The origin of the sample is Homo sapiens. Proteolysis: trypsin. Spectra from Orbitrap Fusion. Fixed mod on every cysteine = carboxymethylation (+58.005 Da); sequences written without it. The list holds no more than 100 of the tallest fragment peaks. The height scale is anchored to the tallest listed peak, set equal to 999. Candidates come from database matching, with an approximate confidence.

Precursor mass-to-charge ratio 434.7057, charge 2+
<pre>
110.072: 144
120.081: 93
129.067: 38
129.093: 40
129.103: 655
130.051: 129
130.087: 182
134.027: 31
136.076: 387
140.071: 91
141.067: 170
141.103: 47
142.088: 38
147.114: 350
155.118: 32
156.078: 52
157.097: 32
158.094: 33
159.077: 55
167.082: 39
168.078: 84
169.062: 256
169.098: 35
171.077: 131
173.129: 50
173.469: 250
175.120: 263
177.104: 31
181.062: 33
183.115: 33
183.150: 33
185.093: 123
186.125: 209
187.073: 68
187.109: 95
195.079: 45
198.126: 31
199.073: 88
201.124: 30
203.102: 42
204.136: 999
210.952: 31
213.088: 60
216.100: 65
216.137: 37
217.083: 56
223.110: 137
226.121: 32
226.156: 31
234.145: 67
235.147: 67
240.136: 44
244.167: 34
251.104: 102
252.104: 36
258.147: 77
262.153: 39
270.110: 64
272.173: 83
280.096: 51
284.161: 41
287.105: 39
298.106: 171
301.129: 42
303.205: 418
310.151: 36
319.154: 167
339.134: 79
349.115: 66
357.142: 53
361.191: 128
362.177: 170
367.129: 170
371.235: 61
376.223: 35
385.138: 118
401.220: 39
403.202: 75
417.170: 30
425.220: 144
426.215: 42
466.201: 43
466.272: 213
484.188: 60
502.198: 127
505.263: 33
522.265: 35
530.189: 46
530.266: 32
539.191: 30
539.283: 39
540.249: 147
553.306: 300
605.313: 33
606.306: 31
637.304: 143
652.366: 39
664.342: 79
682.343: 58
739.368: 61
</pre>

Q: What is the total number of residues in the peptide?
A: 8 residues.

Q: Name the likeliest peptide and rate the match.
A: EGESYVGK
Chance of being right: 99%

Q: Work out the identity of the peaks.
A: y1 (147.114) | y2 (204.136) | y3 (303.205) | y4 (466.272) | y5 (553.306) | y6 (682.343) | y7 (739.368) | b2 (187.073) | y1-H2O (129.103) | y1-NH3 (130.087) | y2-H2O (186.125) | y2-NH3 (187.109) | y6-H2O (664.342) | b2-H2O (169.062) | b3-H2O (298.106) | b4-H2O (385.138) | a2 (159.077) | imm. Y (136.076)

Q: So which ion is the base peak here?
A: The ion observed at m/z 204.136 is y2. It represents the last 2 residues (GK), charge 1+.

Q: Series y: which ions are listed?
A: y1, y2, y3, y4, y5, y6 and y7.

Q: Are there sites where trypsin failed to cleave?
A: Missed cleavages: none.